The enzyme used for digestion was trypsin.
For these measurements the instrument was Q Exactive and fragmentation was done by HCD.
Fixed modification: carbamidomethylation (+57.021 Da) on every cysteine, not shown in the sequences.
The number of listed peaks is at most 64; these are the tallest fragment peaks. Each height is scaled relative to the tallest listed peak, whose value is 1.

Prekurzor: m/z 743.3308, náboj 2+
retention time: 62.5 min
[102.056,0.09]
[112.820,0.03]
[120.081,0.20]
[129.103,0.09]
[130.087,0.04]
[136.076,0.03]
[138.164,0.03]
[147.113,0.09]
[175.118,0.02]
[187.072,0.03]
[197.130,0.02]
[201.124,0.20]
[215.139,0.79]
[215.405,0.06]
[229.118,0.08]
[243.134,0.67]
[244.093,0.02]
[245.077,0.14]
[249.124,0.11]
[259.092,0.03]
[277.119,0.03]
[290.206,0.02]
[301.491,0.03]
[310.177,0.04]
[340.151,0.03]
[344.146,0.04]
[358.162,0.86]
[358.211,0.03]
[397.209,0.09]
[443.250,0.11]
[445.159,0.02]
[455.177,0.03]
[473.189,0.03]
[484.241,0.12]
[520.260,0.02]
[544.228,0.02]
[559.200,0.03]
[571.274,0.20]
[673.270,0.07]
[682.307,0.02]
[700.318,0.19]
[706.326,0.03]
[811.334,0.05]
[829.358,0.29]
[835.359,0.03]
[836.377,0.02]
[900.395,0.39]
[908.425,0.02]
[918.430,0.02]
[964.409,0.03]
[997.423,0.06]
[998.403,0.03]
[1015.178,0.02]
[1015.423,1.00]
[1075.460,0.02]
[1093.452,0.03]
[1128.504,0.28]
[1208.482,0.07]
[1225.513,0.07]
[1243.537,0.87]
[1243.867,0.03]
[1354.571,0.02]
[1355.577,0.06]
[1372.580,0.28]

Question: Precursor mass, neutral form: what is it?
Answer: 1484.647 Da; that is (m/z − 1.00728) times 2.

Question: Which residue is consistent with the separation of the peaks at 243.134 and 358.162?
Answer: A residue mass of 115.027, that of aspartate (D), matches the observed gap of 115.028.

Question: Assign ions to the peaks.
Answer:
y1: 147.113
y2: 310.177
y3: 397.209
y4: 484.241
y5: 571.274
y6: 700.318
y7: 829.358
y8: 900.395
y9: 1015.423
y10: 1128.504
y11: 1243.537
y12: 1372.580
b2: 243.134
b3: 358.162
y1-H2O: 129.103
y1-NH3: 130.087
y6-H2O: 682.307
y9-NH3: 998.403
y12-H2O: 1354.571
b3-H2O: 340.151
a2: 215.139
DA internal: 187.072
DI-CO internal: 201.124
DI internal: 229.118
ED internal: 245.077
EE internal: 259.092
DID internal: 344.146
DAEE internal: 445.159
EDID internal: 473.189
imm E: 102.056
imm Y: 136.076

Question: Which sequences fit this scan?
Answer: {"IEDIDAEESSSYK": 0.99}

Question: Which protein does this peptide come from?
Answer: Probable RNA-binding protein 19 (RBM19, A0A8V0X7Q9, Gallus gallus), residues 496 to 508 (other genes whose proteins hold it: 1).

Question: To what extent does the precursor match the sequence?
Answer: The m/z should be 743.3332 in theory, so the error is -3.2 ppm.